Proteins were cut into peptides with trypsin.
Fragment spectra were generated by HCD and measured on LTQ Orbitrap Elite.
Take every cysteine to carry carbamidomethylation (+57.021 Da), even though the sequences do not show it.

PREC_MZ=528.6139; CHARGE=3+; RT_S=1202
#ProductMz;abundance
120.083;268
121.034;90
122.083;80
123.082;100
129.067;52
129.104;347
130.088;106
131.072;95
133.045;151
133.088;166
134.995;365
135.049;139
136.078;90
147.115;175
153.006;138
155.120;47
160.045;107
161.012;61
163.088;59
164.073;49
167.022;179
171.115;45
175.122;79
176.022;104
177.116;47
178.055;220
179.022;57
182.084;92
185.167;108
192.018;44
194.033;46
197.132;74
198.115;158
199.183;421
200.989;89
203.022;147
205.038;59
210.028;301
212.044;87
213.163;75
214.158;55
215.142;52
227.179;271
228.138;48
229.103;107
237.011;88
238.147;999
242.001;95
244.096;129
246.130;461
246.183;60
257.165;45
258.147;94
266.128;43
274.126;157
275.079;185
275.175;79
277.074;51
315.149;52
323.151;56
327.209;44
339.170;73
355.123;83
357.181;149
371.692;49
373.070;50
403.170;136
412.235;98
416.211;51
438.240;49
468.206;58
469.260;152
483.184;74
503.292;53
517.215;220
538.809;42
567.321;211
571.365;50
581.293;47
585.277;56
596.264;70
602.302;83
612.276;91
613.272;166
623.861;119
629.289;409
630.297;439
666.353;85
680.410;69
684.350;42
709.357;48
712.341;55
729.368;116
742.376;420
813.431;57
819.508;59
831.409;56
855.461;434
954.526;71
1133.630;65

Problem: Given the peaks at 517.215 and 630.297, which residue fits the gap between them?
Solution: A residue mass of 113.084, that of leucine or isoleucine (L/I), matches the observed gap of 113.082.

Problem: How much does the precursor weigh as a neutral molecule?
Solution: (m/z − 1.00728) × 3 = 1582.820 Da.

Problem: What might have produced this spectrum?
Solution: CLENLVIICGHQK, 90%

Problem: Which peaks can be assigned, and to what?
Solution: a(2) (246.130); b(5) (630.297); y(7) (855.461); y(6) (742.376); y(5) (629.289); y(1)-H2O (129.104); b(4) (517.215); y(1) (147.115); b(5)-NH3 (613.272); b(2) (274.126); y(4) (469.260); a(1) (133.045); int(LEN) (357.181); b(3) (403.170); b(6) (729.368); y(1)-NH3 (130.088); y(3) (412.235); y(2)-NH3 (258.147); int(CGH) (355.123); a(5) (602.302); y(2) (275.175); int(CGHQ) (483.184); int(LEN-H2O) (339.170); y(8) (954.526); int(ICGH) (468.206); int(GHQ) (323.151); b(6)-NH3 (712.341); y(5)(2+) (315.149); y(6)(2+) (371.692); y(2)-H2O (257.165); int(NLV) (327.209)